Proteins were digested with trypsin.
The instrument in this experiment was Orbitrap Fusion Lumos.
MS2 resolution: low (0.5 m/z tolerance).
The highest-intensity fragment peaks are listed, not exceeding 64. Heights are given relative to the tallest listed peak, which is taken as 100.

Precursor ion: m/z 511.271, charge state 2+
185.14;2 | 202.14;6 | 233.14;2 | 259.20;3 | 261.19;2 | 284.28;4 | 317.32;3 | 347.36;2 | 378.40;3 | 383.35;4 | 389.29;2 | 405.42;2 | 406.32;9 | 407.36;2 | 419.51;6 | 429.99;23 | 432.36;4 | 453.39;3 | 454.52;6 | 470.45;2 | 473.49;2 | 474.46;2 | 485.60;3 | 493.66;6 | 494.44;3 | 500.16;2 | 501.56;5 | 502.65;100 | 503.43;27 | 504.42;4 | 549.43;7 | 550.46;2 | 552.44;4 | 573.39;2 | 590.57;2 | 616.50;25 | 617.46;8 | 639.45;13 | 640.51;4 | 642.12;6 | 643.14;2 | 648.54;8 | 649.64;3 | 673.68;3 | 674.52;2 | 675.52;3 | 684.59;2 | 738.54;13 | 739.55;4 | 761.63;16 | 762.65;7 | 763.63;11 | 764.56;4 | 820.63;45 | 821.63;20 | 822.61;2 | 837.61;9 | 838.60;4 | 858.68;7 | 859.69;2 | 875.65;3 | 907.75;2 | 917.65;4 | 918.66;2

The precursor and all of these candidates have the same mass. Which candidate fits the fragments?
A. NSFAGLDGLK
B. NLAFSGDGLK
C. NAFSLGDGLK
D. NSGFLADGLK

NSGFLADGLK, choice D. For the b and y ions, the match counts are 10 for A, 7 for B, 7 for C and 14 for D.

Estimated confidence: 99%
Peaks accounted for: 317.32 y3; 432.36 y4; 503.43 y5; 616.50 y6; 763.63 y7; 820.63 y8; 907.75 y9; 202.14 b2; 259.20 b3; 406.32 b4; 875.65 b9; 185.14 b2-NH3; 389.29 b4-NH3; 573.39 b6-NH3; 378.40 a4; 502.65 p-H2O 2+; 407.36 b4 M+1; 504.42 y5 M+1; 617.46 y6 M+1; 764.56 y7 M+1; 821.63 y8 M+1